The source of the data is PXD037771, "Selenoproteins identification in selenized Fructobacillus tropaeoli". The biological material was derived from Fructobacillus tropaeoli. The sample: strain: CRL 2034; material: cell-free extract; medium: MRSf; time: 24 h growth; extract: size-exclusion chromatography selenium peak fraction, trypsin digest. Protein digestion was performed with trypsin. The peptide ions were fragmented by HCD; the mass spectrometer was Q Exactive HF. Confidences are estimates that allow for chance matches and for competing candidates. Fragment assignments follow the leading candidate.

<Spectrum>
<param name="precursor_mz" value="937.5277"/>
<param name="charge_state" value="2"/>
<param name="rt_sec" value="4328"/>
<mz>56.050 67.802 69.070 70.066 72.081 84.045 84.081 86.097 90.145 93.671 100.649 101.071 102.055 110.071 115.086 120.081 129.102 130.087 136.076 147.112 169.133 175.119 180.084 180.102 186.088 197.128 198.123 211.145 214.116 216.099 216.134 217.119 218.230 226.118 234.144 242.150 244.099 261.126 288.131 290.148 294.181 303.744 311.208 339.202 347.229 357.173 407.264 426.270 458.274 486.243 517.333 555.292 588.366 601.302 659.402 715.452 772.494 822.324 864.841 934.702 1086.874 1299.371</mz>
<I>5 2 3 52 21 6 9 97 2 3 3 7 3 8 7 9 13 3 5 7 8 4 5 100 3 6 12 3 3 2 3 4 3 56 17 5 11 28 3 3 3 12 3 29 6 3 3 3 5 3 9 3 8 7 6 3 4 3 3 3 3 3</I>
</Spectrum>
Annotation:
147.11  y1
234.14  y2
347.23  y3
517.33  y5
588.37  y6
659.40  y7
772.49  y8
261.13  b2
486.24  b4
129.10  y1-H2O
130.09  y1-NH3
216.13  y2-H2O
217.12  y2-NH3
197.13  b2-CH4SO
294.18  b3-CH4SO
242.15  internal-AGL
339.20  internal-PQL
357.17  internal-DQI
426.27  internal-QIIA
70.07  imm P
84.05  imm Q-NH3
84.08  imm K-NH3
86.10  imm L/I
101.07  imm Q
120.08  imm F
Best hit: IM[+15.9949]PQLFDQIIAAGLISK [99%]
Modified residues: oxidation on M2
Mass error: +1.4 ppm
Bond coverage: 9 of 16
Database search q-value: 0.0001
From protein: Glutamate--tRNA ligase (gltX, A0ABM9N0E0)
Position in protein: 344-360
Organism: Fructobacillus tropaeoli
Stretches of unproven order: I1-M2, P3-Q4, L5-I9, G13-L14